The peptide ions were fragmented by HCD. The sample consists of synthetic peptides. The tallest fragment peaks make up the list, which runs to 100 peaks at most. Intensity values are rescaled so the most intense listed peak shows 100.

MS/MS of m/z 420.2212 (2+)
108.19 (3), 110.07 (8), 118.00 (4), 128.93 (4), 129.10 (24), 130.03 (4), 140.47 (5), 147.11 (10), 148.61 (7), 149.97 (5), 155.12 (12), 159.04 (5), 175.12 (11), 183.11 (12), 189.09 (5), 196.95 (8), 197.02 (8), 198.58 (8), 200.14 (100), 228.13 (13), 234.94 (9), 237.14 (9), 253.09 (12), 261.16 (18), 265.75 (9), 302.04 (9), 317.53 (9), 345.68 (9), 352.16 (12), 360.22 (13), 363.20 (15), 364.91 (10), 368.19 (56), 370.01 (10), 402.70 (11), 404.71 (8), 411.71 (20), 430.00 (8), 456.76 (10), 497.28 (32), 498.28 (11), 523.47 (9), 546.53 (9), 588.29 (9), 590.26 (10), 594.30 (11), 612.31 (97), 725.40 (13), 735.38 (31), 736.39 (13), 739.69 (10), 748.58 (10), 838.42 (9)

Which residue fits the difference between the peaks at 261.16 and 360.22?
It works out to 99.06, which fits valine (V) (residue mass 99.07).

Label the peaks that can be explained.
200.14 (a2); 612.31 (y5); 497.28 (y4); 129.10 (y1-H2O); 411.71 (precursor-NH3^2); 261.16 (y2); 363.20 (y6^2); 228.13 (b2); 360.22 (y3); 725.40 (y6); 352.16 (int DHV); 253.09 (int DH); 594.30 (y5-H2O); 147.11 (y1); 237.14 (int HV); 110.07 (imm. H)

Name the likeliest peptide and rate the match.
1. NLDHVNK (prob. 0.99)

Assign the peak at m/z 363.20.
It is y6^2 at m/z 363.20: the last 6 residues (LDHVNK), charge 2+.

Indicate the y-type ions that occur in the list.
y1, y2, y3, y4, y5 and y6.

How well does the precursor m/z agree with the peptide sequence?
The calculated m/z equals 420.2221; accordingly, the error equals -2.2 ppm.